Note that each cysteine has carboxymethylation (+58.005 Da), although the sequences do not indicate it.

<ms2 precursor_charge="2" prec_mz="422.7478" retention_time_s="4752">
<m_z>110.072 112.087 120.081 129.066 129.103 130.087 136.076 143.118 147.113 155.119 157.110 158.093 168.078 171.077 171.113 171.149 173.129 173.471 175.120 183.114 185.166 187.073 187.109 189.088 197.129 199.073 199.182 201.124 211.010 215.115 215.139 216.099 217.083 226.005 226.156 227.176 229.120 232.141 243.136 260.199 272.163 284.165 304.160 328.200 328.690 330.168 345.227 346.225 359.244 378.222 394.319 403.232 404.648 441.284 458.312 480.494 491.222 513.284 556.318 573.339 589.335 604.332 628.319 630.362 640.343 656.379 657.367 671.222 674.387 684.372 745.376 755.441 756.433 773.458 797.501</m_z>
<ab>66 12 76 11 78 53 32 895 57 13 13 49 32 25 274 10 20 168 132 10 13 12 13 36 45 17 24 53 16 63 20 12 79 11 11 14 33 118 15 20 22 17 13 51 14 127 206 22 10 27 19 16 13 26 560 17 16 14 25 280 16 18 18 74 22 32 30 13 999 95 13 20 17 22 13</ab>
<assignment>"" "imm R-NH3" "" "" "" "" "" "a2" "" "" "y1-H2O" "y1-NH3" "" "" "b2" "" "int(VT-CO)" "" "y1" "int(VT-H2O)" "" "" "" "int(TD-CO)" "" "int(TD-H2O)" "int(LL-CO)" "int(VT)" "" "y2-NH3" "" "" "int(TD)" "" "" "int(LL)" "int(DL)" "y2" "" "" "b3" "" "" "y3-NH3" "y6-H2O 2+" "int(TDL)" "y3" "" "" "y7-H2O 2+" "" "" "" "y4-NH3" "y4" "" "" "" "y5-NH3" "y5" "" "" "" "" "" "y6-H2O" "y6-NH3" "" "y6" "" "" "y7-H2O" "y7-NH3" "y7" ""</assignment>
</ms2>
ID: AVTDLLGR
Reliability: 99%
Modifications: none; Formula: C36H65N11O12; Cleavages seen: 7 of 7; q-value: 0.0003; Order taken from the database: none

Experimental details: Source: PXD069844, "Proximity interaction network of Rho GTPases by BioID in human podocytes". Biological source: Homo sapiens. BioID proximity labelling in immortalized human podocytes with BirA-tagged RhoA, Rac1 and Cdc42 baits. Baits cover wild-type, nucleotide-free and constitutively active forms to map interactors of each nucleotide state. The sample: material: immortalized podocytes, streptavidin pulldown; treatment: BioID bait Cdc42; genotype: wild type. Protein cleavage by trypsin. The spectra were recorded on Orbitrap Fusion.